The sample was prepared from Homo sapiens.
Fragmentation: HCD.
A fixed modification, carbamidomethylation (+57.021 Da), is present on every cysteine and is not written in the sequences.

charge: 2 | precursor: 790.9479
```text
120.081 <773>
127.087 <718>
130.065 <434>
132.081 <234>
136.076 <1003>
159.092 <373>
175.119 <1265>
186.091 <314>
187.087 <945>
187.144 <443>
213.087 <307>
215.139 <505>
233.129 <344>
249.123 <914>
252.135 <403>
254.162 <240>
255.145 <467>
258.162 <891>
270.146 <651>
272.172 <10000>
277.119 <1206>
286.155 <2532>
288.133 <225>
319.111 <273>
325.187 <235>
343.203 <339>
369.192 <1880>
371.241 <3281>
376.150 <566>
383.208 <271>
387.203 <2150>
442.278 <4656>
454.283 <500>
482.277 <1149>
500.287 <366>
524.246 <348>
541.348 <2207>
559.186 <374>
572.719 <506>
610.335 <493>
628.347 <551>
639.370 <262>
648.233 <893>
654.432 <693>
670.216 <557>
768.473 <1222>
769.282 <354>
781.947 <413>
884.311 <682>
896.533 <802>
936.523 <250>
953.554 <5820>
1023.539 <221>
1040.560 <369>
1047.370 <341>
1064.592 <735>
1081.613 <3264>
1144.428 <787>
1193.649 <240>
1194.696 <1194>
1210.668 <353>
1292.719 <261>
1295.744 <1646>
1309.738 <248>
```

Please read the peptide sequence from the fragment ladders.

Neutral precursor mass: 1579.881 Da, from m/z 790.9479 at charge 2+.

y series from the C-terminal end, starting value H2O + H+ (19.018):
y1 175.119: +156.101 = R
y2 272.172: +97.053 = P
y3 371.241: +99.069 = V
y4 442.278: +71.037 = A
y5 541.348: +99.070 = V
y6 654.432: +113.084 = L/I
y7 768.473: +114.041 = N
y8 896.533: +128.060 = Q
y9 953.554: +57.021 = G
y10 1081.613: +128.059 = Q
y11 1194.696: +113.083 = L/I
y12 1295.744: +101.048 = T
Delta (MH+ - last y): 285.14 = tentatively E + R, or V + W, order unknown

b series, reading in from the N-terminus, initial value a proton (1.007):
b2 286.155: +285.148 = tentatively E + R, or V + W, order unknown
b3 387.203: +101.048 = T
b4 500.287: +113.084 = L/I
b5 628.347: +128.060 = Q
b(n) 1040.560: +412.213 = an unread stretch
b(n) 1210.668: +170.108 = tentatively A + V, or G + L/I, order unknown
b(n) 1309.738: +99.070 = V
From the last b ion up to MH+ less water: 253.14 = tentatively P + R, order unknown

Partial sequence: [285.148]TLQGQNLVAVPR. Mass does not tell L from I, so L stands for either.

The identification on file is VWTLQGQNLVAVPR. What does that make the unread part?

Gap 285.148 -> VW (285.148)
The peptide's calculated mass is 1579.883 Da.

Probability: 0.99
Assigned peaks: [(175.119, "y_1 +R"), (272.172, "y_2 +P"), (371.241, "y_3 +V"), (442.278, "y_4 +A"), (541.348, "y_5 +V"), (654.432, "y_6 +L"), (768.473, "y_7 +N"), (896.533, "y_8 +Q"), (953.554, "y_9 +G"), (1081.613, "y_10 +Q"), (1194.696, "y_11 +L"), (1295.744, "y_12 +T"), (286.155, "b_2 +VW"), (387.203, "b_3 +T"), (500.287, "b_4 +L"), (628.347, "b_5 +Q"), (1040.560, "b_9"), (1210.668, "b_11 +VA"), (1309.738, "b_12 +V"), (254.162, "y_2-18"), (255.145, "y_2-17"), (936.523, "y_9-17"), (1064.592, "y_10-17"), (639.370, "y_12-18(2+)"), (369.192, "b_3-18"), (482.277, "b_4-18"), (610.335, "b_5-18"), (258.162, "a_2"), (781.947, "prec-18(2+)"), (187.144, "internal TL-28"), (215.139, "internal TL"), (288.133, "internal WT"), (159.092, "immonium W")]